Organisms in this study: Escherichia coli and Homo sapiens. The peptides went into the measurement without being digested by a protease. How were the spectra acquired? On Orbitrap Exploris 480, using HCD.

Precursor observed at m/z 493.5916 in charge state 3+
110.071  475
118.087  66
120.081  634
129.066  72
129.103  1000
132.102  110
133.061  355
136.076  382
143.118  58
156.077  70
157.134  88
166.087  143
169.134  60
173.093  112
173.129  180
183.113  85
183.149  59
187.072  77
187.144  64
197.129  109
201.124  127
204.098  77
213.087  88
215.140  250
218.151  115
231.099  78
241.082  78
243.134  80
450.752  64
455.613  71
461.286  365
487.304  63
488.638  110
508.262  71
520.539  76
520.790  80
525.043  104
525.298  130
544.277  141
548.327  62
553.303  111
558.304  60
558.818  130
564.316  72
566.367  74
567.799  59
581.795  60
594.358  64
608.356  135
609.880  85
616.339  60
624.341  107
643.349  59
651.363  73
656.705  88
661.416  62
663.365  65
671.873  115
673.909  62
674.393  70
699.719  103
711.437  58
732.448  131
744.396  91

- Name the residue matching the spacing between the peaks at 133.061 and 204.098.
  Observed difference: 71.037. Matching residue: alanine (A). Residue mass: 71.037.

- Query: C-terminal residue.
  The residue is asparagine (N).

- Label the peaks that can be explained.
  m/z 120.08: imm(F)
m/z 133.06: y(1)
m/z 187.07: y(2)-NH3
m/z 204.10: y(2)
m/z 450.75: b(8)^2
m/z 508.26: b(9)^2
m/z 558.30: b(5)
m/z 581.80: b(10)^2

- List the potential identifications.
  NRTVSKVDDFLAN - 0.99

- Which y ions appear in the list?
  y1 and y2.